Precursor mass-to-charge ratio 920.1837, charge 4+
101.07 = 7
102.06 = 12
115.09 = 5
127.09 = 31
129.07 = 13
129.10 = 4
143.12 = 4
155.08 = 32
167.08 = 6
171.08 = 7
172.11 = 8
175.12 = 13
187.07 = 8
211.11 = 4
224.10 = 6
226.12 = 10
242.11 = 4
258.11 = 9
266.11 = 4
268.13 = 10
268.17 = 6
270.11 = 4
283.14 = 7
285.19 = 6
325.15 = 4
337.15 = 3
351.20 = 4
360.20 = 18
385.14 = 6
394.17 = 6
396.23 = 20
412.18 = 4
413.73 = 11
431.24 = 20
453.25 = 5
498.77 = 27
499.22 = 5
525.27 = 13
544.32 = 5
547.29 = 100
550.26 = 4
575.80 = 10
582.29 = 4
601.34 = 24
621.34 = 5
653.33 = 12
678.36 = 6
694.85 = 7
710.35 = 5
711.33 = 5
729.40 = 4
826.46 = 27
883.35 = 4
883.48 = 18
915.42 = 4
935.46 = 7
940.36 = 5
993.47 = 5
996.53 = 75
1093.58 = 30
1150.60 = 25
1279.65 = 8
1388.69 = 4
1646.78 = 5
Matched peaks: {"a2": 101.07, "imm(E)": 102.06, "PG-CO internal": 127.09, "b2": 129.07, "PG internal": 155.08, "P[+15.9949]G internal": 171.08, "y1": 175.12, "GE internal": 187.07, "PP[+15.9949] internal": 211.11, "GPS-H2O internal": 224.10, "PQ internal": 226.12, "GPS internal": 242.11, "b3": 258.11, "GPP[+15.9949] internal": 268.13, "PGL internal": 268.17, "PGD internal": 270.11, "QGP internal": 283.14, "GPP[+15.9949]G internal": 325.15, "b4-H2O": 337.15, "y3": 360.20, "PGDD internal": 385.14, "b5-H2O": 394.17, "PGLQ internal": 396.23, "b5": 412.18, "y8(2+)": 413.73, "y4": 431.24, "PGLQG internal": 453.25, "y10(2+)": 498.77, "PSGAEG internal": 499.22, "b6": 525.27, "y5": 544.32, "y11(2+)": 547.29, "PP[+15.9949]GPQG internal": 550.26, "y12(2+)": 575.80, "PP[+15.9949]GEKG internal": 582.29, "y6": 601.34, "b7": 653.33, "b8": 710.35, "y7": 729.40, "y8": 826.46, "y9": 883.48, "b11": 935.46, "y10": 996.53, "y11": 1093.58, "y12": 1150.60, "y13": 1279.65}
Hits:
* AGEPGLQGPAGPP[+15.9949]GEKGEPGDDGPSGAEGPP[+15.9949]GPQGLAGQR 20%
* AGEPGLQGPAGPPGEKGEP[+15.9949]GDDGPSGAEGPP[+15.9949]GPQGLAGQR 20%
The site of the modification is ambiguous.

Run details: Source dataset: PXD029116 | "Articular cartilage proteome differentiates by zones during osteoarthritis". organism=Homo sapiens. Experimental condition: material: articular cartilage; extract: deep zone. Digestion of the proteins employed trypsin. The spectra were recorded on Q Exactive.